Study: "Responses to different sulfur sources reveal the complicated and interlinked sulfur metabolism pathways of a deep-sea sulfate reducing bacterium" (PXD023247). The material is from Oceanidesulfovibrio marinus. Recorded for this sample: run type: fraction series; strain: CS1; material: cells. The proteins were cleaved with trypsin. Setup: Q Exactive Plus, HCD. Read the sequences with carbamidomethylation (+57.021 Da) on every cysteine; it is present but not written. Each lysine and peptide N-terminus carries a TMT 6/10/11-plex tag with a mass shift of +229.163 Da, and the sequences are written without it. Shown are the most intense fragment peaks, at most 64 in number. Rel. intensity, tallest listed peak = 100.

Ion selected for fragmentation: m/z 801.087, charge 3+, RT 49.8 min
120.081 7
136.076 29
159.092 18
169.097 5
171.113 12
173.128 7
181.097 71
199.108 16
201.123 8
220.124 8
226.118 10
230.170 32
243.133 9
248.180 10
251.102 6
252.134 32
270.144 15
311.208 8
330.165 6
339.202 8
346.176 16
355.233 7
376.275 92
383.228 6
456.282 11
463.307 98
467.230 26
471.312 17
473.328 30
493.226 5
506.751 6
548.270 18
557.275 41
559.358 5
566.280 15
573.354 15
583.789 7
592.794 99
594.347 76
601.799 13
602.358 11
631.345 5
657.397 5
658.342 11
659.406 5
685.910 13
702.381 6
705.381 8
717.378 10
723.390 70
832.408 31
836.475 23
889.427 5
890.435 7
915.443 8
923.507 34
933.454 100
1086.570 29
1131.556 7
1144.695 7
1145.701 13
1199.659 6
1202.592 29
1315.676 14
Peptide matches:
1) AAVMDDTPTAIYSLEMSK	very strong, 99%
Mods: only the fixed ones; Chemical formula: C99[13C]8H175N21[15N]2O34S2; Bond coverage: 14 of 17; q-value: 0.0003; Measured neutral mass: 2400.239 Da; Order not fixed by the main ion series: A1-V3, P8-T9
Ions assigned: b7 at 933.45; y2 at 463.31; y1 at 376.28; y3 at 594.35; internal TP-H2O at 181.10; y4 at 723.39; y6 at 923.51; internal PTA-H2O at 252.13; whole tag at 230.17; b6 at 832.41; b10 at 1202.59; Imm-Y at 136.08; y7 at 1086.57; y5 at 836.48; b3 at 471.31; internal TP at 199.11; internal PTA at 270.14; b11 at 1315.68; internal AV at 171.11; b4 at 602.36; b5 at 717.38; internal LE at 243.13; b7-H2O at 915.44; y4-H2O at 705.38; internal SL at 201.12; b9 at 1131.56; internal SL-CO at 173.13; internal SLE at 330.17; internal YS at 251.10; internal PTAI at 383.23; y8 at 1199.66; internal YSLE at 493.23